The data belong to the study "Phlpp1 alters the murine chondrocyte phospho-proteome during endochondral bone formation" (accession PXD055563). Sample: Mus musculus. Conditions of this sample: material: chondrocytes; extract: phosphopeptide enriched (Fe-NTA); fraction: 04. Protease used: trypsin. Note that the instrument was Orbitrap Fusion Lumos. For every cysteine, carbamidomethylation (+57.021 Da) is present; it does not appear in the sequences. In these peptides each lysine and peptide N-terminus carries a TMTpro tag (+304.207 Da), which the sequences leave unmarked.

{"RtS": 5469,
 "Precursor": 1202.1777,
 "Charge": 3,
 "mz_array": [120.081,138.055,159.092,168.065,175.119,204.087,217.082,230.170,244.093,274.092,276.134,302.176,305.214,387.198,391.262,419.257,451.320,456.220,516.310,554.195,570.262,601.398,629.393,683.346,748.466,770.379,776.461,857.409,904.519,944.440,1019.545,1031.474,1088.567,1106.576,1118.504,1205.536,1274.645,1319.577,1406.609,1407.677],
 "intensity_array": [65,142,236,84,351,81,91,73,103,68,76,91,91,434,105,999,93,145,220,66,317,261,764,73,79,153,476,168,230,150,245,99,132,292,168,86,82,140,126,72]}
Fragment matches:
- 175.12: y1
- 387.20: y3
- 554.20: y4
- 419.26: b1
- 516.31: b2
- 629.39: b3
- 776.46: b4
- 904.52: b5
- 1019.55: b6
- 1106.58: b7
- 1407.68: b9
- 456.22: y4-H3PO4
- 570.26: y5-H3PO4
- 683.35: y6-H3PO4
- 770.38: y7-H3PO4
- 857.41: y8-H3PO4
- 944.44: y9-H3PO4
- 1031.47: y10-H3PO4
- 1118.50: y11-H3PO4
- 1205.54: y12-H3PO4
- 1319.58: y14-H3PO4
- 1406.61: y15-H3PO4
- 1088.57: b7-H2O
- 1274.65: b8-H2O
- 391.26: a1
- 601.40: a3
- 748.47: a4
- 217.08: int(DT)
- 244.09: int(QD)
- 276.13: int(FQ)
- 120.08: F immonium
- 159.09: W immonium
- 305.21: cleaved tag
Peptide matches: {"NPIFQDSWDTESSSSDSGGSSSSSSINS[+79.9663]PDR": "99%"}
Modifications: phosphorylation on S28
Precursor mass error: +0.8 ppm
Intensity explained: 92%
Bonds covered: 11 of 30
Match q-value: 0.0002
Source protein: Protein FAM104A (Vcf1, Q3TYF6)
Protein positions: 99-129
Measured neutral mass: 3603.511 Da